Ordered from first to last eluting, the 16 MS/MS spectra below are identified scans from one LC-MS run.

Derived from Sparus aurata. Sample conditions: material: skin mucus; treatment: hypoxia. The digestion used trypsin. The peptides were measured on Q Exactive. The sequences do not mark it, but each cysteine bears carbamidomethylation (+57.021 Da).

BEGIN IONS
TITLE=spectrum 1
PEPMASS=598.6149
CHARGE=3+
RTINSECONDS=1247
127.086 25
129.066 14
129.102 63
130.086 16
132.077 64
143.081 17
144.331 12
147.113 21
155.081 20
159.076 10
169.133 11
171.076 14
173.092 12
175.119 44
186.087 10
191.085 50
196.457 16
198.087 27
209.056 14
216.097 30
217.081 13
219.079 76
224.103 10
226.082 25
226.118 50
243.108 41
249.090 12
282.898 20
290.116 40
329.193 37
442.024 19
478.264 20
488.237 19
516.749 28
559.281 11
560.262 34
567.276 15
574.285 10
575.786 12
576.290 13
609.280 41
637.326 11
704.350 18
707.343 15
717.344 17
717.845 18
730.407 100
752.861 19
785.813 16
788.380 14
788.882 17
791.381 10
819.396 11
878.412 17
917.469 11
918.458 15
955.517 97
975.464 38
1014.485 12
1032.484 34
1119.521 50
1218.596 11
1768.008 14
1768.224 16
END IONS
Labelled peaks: 175.12 = y1, 329.19 = y3, 704.35 = y6, 791.38 = y7, 878.41 = y8, 975.46 = y9, 488.24 = y9++, 1032.48 = y10, 516.75 = y10++, 1119.52 = y11, 560.26 = y11++, 1218.60 = y12, 717.34 = y15++, 752.86 = y16++, 788.38 = y17++, 219.08 = b2, 290.12 = b3, 1014.49 = y10-H2O, 155.08 = b2-CH4SO, 226.12 = b3-CH4SO, 191.09 = a2, 186.09 = int. AGG, 198.09 = int. GGT-H2O, 216.10 = int. GGT, 717.85 = y15++ M+1, 788.88 = y17++ M+1
Rank 1: M(ox)AAAGGTVSGPSSSCKPGR (confident)
Share of listed intensity explained: 46% | Cleavages seen: 12 of 18

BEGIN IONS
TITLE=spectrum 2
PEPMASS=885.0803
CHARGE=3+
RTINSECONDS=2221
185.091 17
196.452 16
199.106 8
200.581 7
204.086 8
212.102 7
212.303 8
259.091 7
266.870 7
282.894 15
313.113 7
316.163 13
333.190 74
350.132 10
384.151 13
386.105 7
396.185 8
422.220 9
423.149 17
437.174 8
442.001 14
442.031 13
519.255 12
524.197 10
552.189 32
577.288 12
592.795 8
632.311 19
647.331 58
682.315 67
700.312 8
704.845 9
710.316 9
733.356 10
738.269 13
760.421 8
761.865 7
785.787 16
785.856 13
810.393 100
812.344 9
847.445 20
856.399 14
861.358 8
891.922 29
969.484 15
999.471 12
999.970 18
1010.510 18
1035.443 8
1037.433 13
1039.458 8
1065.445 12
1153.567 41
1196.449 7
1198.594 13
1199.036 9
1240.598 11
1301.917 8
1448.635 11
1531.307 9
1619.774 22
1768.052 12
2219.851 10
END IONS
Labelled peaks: 632.31 = y6, 856.40 = y8, 969.48 = y9, 1153.57 = y11, 577.29 = y11++, 1240.60 = y12, 704.85 = y14++, 733.36 = y15++, 761.87 = y16++, 1619.77 = y17, 810.39 = y17++, 891.92 = y18++, 999.47 = y21++, 212.10 = int. PGG, 999.97 = y21++ M+1
Rank 1: GARDQQGSAYPGGPASPSLSHGNSQAR (probable)
Share of listed intensity explained: 31% | Cleavages seen: 11 of 26

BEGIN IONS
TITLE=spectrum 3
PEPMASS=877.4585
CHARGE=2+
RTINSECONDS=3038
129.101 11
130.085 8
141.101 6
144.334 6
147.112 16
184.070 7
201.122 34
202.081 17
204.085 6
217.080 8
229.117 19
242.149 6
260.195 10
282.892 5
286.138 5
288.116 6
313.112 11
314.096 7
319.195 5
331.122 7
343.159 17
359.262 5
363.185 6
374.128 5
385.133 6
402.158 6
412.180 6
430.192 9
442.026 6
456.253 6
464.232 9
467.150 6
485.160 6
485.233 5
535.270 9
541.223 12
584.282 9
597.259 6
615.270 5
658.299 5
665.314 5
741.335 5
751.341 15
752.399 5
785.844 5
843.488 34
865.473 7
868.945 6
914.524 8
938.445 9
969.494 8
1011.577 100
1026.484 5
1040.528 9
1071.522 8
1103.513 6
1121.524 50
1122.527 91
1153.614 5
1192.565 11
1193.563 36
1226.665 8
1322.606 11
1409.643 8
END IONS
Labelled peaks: 147.11 = y1, 319.20 = y3, 456.25 = y4, 969.49 = y9, 1040.53 = y10, 1153.61 = y11, 129.10 = y1-H2O, 130.09 = y1-NH3, 201.12 = y2-NH3, 868.95 = parent-NH3++
Rank 1: KSQEQLAAELAEHTAK (probable)
Share of listed intensity explained: 14% | Cleavages seen: 6 of 15
Another precursor seems to contribute: DLNSEAPSSVSEATSEK, charge 2, m/z 875.90; its peaks: 229.12 = b2, 343.16 = b3, 363.19 = y3, 430.19 = b4, 464.23 = y4, 535.27 = y5, 751.34 = y7, 1121.52 = y11, 1192.57 = y12

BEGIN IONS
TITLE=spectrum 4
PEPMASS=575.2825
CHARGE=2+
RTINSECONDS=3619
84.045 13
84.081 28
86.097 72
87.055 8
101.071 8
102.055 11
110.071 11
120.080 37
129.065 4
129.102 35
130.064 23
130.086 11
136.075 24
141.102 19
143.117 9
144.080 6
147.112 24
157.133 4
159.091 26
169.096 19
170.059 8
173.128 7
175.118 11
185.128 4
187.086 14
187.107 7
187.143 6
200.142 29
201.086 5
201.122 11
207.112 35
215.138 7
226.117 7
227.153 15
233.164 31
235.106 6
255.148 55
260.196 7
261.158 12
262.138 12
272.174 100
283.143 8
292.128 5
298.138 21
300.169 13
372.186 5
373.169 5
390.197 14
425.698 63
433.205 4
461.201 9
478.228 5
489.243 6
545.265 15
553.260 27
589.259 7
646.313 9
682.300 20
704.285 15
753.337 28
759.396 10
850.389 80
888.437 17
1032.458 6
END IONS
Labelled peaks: 147.11 = y1, 262.14 = y2, 390.20 = y3, 553.26 = y4, 682.30 = y5, 753.34 = y6, 850.39 = y7, 425.70 = y7++, 300.17 = b2, 129.10 = y1-H2O, 130.09 = y1-NH3, 372.19 = y3-H2O, 373.17 = y3-NH3, 272.17 = a2, 141.10 = int. PA-CO, 169.10 = int. PA, 201.09 = int. AE, 292.13 = int. YQ, 298.14 = int. PAE, 461.20 = int. PAEY, 589.26 = int. PAEYQ, 704.29 = int. PAEYQD, 84.05 = immonium E-H2O, 84.08 = immonium K-NH3, 86.10 = immonium L/I, 101.07 = immonium Q, 102.06 = immonium E, 136.08 = immonium Y, 159.09 = immonium W
Rank 1: WLPAEYQDK (confident)
Share of listed intensity explained: 61% | Cleavages seen: 7 of 8

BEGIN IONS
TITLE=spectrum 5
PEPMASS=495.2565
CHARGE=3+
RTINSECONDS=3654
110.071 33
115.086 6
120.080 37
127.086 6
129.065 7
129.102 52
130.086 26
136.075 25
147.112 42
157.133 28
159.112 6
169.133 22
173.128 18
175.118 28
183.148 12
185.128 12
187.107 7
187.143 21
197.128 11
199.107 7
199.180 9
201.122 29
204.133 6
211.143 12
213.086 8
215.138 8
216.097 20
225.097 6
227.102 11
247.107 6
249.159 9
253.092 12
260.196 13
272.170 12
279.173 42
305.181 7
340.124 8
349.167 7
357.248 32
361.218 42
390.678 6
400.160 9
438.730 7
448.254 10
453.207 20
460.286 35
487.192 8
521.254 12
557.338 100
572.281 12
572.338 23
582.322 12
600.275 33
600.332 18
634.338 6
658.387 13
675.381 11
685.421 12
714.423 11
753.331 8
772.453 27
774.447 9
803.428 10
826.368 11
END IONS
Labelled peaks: 175.12 = y1, 361.22 = y3, 460.29 = y4, 557.34 = y5, 279.17 = y5++, 658.39 = y6, 201.12 = b2, 453.21 = b4, 600.28 = b5, 349.17 = b6++, 826.37 = b7, 173.13 = a2, 572.28 = a5, 340.12 = int. SHD, 400.16 = int. HDF, 487.19 = int. SHDF, 110.07 = immonium H, 120.08 = immonium F
Rank 1: LSHDFPETPVSVR (confident)
Share of listed intensity explained: 43% | Cleavages seen: 9 of 12

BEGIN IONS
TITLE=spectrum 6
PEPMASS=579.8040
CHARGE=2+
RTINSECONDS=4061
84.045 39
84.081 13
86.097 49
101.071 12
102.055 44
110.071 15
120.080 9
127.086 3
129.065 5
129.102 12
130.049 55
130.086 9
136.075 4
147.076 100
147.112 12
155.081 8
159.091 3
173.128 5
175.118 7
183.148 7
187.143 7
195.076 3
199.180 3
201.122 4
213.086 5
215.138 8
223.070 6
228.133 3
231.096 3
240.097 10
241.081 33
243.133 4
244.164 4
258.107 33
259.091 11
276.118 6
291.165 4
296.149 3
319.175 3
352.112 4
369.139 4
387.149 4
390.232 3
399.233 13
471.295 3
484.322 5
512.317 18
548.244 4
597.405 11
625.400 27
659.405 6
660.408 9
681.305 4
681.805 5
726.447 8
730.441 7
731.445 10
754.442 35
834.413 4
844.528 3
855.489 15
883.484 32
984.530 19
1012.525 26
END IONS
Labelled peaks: 147.08 = y1, 276.12 = y2, 399.23 = b3, 512.32 = b4, 625.40 = b5, 754.44 = b6, 883.48 = b7, 1012.53 = b8, 129.07 = y1-H2O, 130.05 = y1-NH3, 258.11 = y2-H2O, 259.09 = y2-NH3, 387.15 = y3-H2O, 484.32 = a4, 597.41 = a5, 726.45 = a6, 855.49 = a7, 984.53 = a8, 215.14 = int. LE-CO, 243.13 = int. LE, 84.05 = immonium E-H2O, 86.10 = immonium L/I, 101.07 = immonium Q, 102.06 = immonium E
Rank 1: RLEILEEEQ (confident)
Share of listed intensity explained: 69% | Cleavages seen: 6 of 8
Another precursor seems to contribute: GTGPIAGVIVGSK, charge 2, m/z 578.34; its peaks: 147.11 = y1, 291.17 = y3, 390.23 = y4, 659.41 = y7, 730.44 = y8

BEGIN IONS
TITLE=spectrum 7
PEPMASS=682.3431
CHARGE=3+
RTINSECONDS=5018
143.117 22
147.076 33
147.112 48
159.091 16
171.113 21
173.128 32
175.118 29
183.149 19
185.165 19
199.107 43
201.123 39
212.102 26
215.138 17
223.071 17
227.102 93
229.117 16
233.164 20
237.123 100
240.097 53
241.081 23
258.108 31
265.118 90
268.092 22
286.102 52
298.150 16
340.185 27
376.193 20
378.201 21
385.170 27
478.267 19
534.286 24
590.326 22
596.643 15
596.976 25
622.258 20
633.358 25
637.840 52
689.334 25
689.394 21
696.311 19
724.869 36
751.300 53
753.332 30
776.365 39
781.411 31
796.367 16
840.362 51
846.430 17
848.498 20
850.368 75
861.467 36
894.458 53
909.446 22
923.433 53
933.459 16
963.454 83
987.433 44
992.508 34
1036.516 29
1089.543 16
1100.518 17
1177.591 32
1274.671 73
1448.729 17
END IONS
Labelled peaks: 147.11 = y1, 478.27 = y4, 848.50 = y7, 1274.67 = y11, 637.84 = y11++, 1448.73 = y13, 724.87 = y13++, 781.41 = y14++, 894.46 = y16++, 596.64 = y16+++, 258.11 = b2, 1089.54 = y9-NH3, 240.10 = b2-H2O, 241.08 = b2-NH3, 753.33 = b7-H2O, 340.19 = int. PEL, 385.17 = int. SPAE, 596.98 = y16+++ M+1
Rank 1: EQPELSSPAEETLRPFSK (probable)
Share of listed intensity explained: 28% | Cleavages seen: 7 of 17

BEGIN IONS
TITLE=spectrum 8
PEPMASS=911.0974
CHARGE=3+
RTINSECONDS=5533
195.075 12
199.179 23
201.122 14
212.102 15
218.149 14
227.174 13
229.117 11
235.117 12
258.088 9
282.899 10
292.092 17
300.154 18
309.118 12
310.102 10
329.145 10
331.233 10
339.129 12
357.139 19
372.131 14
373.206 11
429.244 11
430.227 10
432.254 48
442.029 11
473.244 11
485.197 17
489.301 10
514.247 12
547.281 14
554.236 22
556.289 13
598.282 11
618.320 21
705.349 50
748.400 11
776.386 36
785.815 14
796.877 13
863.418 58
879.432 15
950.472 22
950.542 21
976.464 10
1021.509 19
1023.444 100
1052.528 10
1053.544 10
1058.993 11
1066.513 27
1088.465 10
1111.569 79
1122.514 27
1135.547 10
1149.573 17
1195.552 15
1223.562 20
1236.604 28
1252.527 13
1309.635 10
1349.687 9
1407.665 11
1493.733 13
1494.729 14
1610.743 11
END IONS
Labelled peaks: 432.25 = y4, 547.28 = y5, 618.32 = y6, 705.35 = y7, 776.39 = y8, 863.42 = y9, 1023.44 = y10, 1122.51 = y11, 1223.56 = y12, 1149.57 = b10, 357.14 = b4-H2O, 485.20 = b5-H2O, 598.28 = b6-H2O, 473.24 = b9-H2O++
Rank 1: ESSAQLPHLWNSSATVCSASADGTVR (probable)
Share of listed intensity explained: 38% | Cleavages seen: 10 of 25

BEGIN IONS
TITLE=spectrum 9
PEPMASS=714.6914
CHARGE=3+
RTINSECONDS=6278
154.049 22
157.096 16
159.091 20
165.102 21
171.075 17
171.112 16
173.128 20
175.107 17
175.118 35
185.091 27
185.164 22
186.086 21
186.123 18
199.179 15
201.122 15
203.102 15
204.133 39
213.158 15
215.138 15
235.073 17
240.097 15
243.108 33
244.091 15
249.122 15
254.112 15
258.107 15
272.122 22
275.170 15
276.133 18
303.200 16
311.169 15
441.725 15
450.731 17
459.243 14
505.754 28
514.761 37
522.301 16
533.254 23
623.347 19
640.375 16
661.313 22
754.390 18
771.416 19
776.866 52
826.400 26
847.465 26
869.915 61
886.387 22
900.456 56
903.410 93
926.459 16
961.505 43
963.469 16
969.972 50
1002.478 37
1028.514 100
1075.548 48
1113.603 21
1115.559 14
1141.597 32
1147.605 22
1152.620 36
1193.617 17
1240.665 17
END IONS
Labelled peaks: 204.13 = y2, 303.20 = y3, 533.25 = y5, 661.31 = y6, 903.41 = y8, 1002.48 = y9, 1115.56 = y10, 623.35 = b5, 186.12 = y2-H2O, 886.39 = y8-NH3, 272.12 = int. DVG
Rank 1: (pyro)-QLRLEM(ox)EQLVNQQDDVGK (probable)
Share of listed intensity explained: 20% | Cleavages seen: 8 of 17

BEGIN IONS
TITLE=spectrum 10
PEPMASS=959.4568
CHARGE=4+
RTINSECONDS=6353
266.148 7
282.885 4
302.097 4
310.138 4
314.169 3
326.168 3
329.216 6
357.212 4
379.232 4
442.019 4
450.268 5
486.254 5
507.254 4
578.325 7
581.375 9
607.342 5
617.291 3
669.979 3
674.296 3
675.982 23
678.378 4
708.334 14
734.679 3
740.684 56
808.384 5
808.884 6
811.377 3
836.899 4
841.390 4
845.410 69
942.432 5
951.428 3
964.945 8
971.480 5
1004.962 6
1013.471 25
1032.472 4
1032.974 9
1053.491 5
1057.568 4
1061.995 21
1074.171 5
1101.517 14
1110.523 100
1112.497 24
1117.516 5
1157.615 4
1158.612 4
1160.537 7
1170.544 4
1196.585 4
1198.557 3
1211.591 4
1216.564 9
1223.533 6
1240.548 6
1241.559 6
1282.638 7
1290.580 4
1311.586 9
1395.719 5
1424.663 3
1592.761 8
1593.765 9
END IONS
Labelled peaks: 329.22 = y5++, 808.38 = y13++, 964.95 = y16++, 1013.47 = y17++, 675.98 = y17+++, 1062.00 = y18++, 708.33 = y18+++, 1110.52 = y19++, 740.68 = y19+++, 1216.56 = y21++, 811.38 = y21+++, 357.21 = b4, 486.25 = b5, 617.29 = b6, 1290.58 = b13, 1004.96 = y17-NH3++, 1053.49 = y18-NH3++, 1101.52 = y19-H2O++, 971.48 = b10-H2O, 302.10 = int. DAD, 310.14 = int. PDP, 314.17 = int. ALE, 326.17 = int. DLP, 808.88 = y13++ M+1
Rank 1: ATALEMGTTIDADLPDPPPPSEPEEESEEERGLRR (probable)
Share of listed intensity explained: 54% | Cleavages seen: 11 of 34

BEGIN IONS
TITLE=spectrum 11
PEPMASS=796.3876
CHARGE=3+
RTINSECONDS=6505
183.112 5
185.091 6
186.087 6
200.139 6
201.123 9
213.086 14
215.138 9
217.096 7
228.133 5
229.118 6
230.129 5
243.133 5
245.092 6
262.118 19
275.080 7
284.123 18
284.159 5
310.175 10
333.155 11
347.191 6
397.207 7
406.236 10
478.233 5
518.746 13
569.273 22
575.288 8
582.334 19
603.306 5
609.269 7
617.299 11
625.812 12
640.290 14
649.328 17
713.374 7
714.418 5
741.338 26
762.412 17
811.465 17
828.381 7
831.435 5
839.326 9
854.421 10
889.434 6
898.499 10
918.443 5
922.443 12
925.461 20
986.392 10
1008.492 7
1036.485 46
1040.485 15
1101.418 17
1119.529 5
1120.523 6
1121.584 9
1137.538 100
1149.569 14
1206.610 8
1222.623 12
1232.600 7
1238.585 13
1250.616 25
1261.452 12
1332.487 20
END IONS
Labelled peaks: 310.18 = y2, 640.29 = y5, 741.34 = y6, 854.42 = y7, 925.46 = y8, 1040.49 = y9, 1137.54 = y10, 569.27 = y10++, 1238.59 = y11, 649.33 = b5, 762.41 = b6, 922.44 = b7, 1036.49 = b8, 518.75 = b8++, 1149.57 = b9, 575.29 = b9++, 1250.62 = b10, 625.81 = b10++, 1119.53 = y10-H2O, 1232.60 = b10-H2O, 617.30 = b10-NH3++, 1008.49 = a8, 1222.62 = a10, 185.09 = int. PD-CO, 200.14 = int. NL-CO, 213.09 = int. PD, 215.14 = int. LT, 228.13 = int. NL, 243.13 = int. LE, 275.08 = int. CN, 284.12 = int. PDA, 397.21 = int. PDAL, 1120.52 = y10-H2O M+1
Rank 1: YSRLEICNLTPDALTSNEYK (confident)
Share of listed intensity explained: 65% | Cleavages seen: 12 of 19
Another precursor seems to contribute: FNACDFDDMMAEK, charge 2, m/z 797.30; its peaks: 262.12 = b2, 333.16 = b3, 347.19 = y3, 478.23 = y4, 609.27 = y5, 839.33 = y7, 986.39 = y8, 1101.42 = y9, 1261.45 = y10, 1332.49 = y11

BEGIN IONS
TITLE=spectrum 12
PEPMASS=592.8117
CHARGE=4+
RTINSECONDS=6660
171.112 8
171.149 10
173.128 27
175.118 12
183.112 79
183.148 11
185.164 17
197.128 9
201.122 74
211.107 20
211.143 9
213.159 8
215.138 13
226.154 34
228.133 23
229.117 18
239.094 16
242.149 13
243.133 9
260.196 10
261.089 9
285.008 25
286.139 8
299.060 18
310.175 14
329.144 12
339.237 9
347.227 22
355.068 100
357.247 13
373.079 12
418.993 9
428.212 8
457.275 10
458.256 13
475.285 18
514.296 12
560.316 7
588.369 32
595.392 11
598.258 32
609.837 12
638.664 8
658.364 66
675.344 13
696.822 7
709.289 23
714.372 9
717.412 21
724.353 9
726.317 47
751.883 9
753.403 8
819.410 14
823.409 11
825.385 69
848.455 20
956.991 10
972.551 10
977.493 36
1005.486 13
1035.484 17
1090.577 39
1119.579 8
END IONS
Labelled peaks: 260.20 = y2, 347.23 = y3, 475.29 = y4, 588.37 = y5, 717.41 = y6, 848.46 = y7, 977.49 = y8, 1090.58 = y9, 609.84 = y10++, 658.36 = y11++, 956.99 = y15++, 229.12 = b2, 457.28 = y4-H2O, 458.26 = y4-NH3, 211.11 = b2-H2O, 310.18 = b3-H2O, 1035.48 = b8-H2O, 751.88 = b12-H2O++, 201.12 = a2, 339.24 = int. PKL, 598.26 = int. YYRD
Rank 1: EVVQYYRDPKLEMELQSLK (confident)
Share of listed intensity explained: 39% | Cleavages seen: 12 of 18

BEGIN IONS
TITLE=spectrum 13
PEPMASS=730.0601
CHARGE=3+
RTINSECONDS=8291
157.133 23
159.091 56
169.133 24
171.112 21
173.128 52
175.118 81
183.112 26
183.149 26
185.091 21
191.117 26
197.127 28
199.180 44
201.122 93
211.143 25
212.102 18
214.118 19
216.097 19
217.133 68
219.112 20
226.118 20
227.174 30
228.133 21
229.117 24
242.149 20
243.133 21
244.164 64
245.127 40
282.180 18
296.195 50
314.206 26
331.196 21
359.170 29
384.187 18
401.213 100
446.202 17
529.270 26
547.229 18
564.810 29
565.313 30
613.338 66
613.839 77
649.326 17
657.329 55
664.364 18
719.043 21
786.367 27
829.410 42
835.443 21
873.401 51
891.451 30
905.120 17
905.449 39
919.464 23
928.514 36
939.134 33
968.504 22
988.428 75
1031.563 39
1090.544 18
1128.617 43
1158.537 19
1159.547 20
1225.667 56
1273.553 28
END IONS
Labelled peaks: 835.44 = y6, 1031.56 = y8, 1128.62 = y9, 564.81 = y9++, 1225.67 = y10, 613.34 = y10++, 219.11 = b2, 191.12 = a2, 565.31 = y9++ M+1, 613.84 = y10++ M+1
Rank 1: FAPFNSVVTPPPVHYIQFK (probable)
Share of listed intensity explained: 18% | Cleavages seen: 5 of 18

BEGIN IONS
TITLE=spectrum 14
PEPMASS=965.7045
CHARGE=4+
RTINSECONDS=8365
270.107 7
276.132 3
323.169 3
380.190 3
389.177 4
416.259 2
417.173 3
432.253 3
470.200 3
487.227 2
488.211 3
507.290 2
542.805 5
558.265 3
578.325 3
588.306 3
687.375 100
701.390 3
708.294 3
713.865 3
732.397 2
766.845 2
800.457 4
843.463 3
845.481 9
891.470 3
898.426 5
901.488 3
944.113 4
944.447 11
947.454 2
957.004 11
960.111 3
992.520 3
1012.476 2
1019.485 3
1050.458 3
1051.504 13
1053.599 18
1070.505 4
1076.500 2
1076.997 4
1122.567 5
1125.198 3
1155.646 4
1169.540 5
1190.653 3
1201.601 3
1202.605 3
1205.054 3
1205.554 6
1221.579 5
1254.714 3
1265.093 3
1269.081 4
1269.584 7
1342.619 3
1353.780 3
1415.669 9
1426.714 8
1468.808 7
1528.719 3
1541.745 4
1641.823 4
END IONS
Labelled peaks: 800.46 = y7, 1053.60 = y10, 1190.65 = y11, 1221.58 = y22++, 1265.09 = y23++, 1415.67 = y26++, 944.11 = y26+++, 1051.50 = y29+++, 1070.51 = y30+++, 898.43 = y33++++, 270.11 = b3, 417.17 = b4, 488.21 = b5, 708.29 = b7, 470.20 = b5-H2O, 389.18 = a4, 323.17 = int. PPQ, 380.19 = int. GPPQ, 944.45 = y26+++ M+1
Rank 1: GPDFAYGPPQPGFSPMSHGGYQEQHHPGVPQSLISR (probable)
Share of listed intensity explained: 29% | Cleavages seen: 11 of 35

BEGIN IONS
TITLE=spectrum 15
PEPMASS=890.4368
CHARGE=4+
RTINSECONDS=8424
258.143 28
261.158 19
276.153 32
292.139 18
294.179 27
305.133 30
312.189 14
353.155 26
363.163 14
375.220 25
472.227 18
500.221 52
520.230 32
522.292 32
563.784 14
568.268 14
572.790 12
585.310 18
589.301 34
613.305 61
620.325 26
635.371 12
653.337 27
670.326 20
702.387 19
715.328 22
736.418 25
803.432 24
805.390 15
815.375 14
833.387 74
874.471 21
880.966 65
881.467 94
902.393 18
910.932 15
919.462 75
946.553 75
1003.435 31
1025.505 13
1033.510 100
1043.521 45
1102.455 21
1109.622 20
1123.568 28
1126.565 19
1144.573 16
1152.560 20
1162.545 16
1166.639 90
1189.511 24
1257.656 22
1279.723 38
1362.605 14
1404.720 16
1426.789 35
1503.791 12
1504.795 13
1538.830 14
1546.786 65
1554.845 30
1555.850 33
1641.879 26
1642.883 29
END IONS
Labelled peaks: 589.30 = y5, 702.39 = y6, 803.43 = y7, 874.47 = y8, 1546.79 = y14, 919.46 = y17++, 613.31 = y17+++, 1033.51 = y19++, 261.16 = b2, 1162.55 = b11, 1362.61 = b13-H2O, 292.14 = int. PGH, 363.16 = int. FSQ, 520.23 = int. PMPGH, 568.27 = int. PGVNAE
Rank 1: IFPGVNAEGYNMSIPMPGHPVNFSQATLSQAQR (probable)
Share of listed intensity explained: 27% | Cleavages seen: 9 of 32

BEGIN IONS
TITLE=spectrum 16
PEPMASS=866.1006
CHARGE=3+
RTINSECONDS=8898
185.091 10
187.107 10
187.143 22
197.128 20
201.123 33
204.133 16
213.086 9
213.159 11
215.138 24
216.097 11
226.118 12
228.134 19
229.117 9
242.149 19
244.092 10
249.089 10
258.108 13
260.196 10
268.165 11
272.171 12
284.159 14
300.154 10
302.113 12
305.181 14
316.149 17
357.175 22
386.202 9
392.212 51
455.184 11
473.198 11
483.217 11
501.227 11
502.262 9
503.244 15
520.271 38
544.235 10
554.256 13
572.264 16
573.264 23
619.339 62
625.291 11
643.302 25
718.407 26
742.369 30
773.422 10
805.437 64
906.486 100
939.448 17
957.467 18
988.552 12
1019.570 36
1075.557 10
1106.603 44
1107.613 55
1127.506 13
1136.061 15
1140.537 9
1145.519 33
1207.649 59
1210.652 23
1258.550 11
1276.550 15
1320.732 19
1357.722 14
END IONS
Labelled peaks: 204.13 = y2, 305.18 = y3, 392.21 = y4, 520.27 = y5, 619.34 = y6, 718.41 = y7, 805.44 = y8, 906.49 = y9, 1019.57 = y10, 1106.60 = y11, 1207.65 = y12, 1320.73 = y13, 242.15 = b3, 357.18 = b4, 501.23 = b6, 572.26 = b7, 643.30 = b8, 742.37 = b9, 957.47 = b12, 1145.52 = b14, 1276.55 = b15, 187.11 = y2-NH3, 502.26 = y5-H2O, 503.24 = y5-NH3, 483.22 = b6-H2O, 554.26 = b7-H2O, 625.29 = b8-H2O, 939.45 = b12-H2O, 1127.51 = b14-H2O, 1258.55 = b15-H2O, 187.14 = int. LT-CO, 197.13 = int. LT-H2O, 201.12 = int. SL, 215.14 = int. LT, 216.10 = int. QS, 228.13 = int. VQ, 244.09 = int. ADG, 258.11 = int. AAD, 1107.61 = y11 M+1
Rank 1: VAADGSAAVGSAMGMLTSLTSVVQSTGK (confident)
Share of listed intensity explained: 77% | Cleavages seen: 20 of 27